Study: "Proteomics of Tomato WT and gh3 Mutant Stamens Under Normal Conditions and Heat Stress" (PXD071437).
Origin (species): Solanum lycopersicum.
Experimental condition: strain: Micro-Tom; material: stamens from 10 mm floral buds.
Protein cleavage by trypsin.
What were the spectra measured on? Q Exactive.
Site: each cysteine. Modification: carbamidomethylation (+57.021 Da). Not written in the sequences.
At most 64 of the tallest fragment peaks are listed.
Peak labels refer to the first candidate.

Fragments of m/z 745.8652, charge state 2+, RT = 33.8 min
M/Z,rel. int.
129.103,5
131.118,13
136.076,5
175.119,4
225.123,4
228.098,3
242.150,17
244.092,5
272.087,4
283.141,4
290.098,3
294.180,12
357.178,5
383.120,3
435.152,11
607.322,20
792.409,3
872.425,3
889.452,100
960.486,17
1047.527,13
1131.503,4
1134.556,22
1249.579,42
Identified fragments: 175.119 -> y1 +R; 607.322 -> y5; 792.409 -> y7 +GQ; 889.452 -> y8 +P; 960.486 -> y9 +A; 1047.527 -> y10 +S; 1134.556 -> y11 +S; 1249.579 -> y12 +D; 242.150 -> b2 +LQ; 357.178 -> b3 +D; 872.425 -> y8-NH3; 225.123 -> b2-NH3; 244.092 -> int. QD; 272.087 -> int. DSS-H2O; 283.141 -> int. PGQ; 290.098 -> int. DSS; 136.076 -> imm Y
Call: LQDSSAPGQPYATR
Certainty: very strong
Not ruled out: nothing close
Modifications: none
Formula: C63H99N19O23
Mass error: -0.2 ppm
Intensity explained: 85%
Cleavages seen: 8 of 13
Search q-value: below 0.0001
Source protein: AIG1-type G domain-containing protein (LOC101258108, A0A3Q7FER0)
Residues: 951-964
Protein's organism: Solanum lycopersicum
Observed mass: 1489.716 Da